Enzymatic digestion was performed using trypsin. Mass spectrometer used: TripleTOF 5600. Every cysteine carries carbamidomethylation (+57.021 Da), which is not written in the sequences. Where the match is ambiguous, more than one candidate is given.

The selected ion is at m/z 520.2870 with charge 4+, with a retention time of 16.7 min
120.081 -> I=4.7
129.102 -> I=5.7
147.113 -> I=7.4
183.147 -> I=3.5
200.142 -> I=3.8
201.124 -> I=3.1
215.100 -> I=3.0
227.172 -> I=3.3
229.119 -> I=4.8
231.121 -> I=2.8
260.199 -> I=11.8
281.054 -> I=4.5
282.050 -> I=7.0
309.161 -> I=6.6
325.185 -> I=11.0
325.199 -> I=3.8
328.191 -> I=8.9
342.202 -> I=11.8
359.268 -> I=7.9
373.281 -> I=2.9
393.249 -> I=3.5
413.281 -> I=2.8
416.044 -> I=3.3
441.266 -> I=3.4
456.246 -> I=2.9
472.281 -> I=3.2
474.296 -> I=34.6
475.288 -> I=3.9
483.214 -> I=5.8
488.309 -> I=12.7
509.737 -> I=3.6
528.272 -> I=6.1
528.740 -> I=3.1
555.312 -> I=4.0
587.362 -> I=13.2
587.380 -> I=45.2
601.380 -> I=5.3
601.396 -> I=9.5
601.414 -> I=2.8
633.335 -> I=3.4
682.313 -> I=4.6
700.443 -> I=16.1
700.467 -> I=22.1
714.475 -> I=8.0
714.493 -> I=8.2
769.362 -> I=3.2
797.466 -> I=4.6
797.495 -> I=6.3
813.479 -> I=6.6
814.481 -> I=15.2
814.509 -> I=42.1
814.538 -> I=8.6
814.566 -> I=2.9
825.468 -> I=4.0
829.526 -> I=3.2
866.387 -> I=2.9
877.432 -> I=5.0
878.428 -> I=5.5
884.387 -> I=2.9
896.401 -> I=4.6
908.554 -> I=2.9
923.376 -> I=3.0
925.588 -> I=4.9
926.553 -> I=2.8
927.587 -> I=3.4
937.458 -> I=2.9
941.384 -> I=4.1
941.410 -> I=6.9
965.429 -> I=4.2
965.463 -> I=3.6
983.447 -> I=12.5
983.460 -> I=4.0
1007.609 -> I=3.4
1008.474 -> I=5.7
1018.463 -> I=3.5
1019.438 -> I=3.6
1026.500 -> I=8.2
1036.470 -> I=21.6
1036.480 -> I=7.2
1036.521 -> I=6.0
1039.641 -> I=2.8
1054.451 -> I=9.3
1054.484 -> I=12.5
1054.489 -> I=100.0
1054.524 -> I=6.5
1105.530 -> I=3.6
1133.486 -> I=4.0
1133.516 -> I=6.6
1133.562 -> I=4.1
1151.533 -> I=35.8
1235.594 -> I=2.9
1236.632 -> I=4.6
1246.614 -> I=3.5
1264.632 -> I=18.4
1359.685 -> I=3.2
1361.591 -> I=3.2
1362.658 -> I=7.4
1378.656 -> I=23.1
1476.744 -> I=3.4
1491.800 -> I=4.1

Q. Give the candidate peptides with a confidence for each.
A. LGDKHETDSAPINLLDVLK [0.99]

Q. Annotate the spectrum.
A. 129.102 -> y1-H2O | 147.113 -> y1 | 260.199 -> y2 | 328.191 -> internal-LDV | 342.202 -> internal-LLD | 359.268 -> y3 | 456.246 -> internal-NLLD | 474.296 -> y4 | 483.214 -> b9-H2O++ | 587.380 -> y5 | 700.467 -> y6 | 797.466 -> y7-NH3 | 814.509 -> y7 | 896.401 -> b8 | 927.587 -> y8 | 965.429 -> b9-H2O | 983.447 -> b9 | 1007.609 -> y9-NH3 | 1036.470 -> b10-H2O | 1054.484 -> b10 | 1133.516 -> b11-H2O | 1151.533 -> b11 | 1236.632 -> a12 | 1246.614 -> b12-H2O | 1264.632 -> b12 | 1378.656 -> b13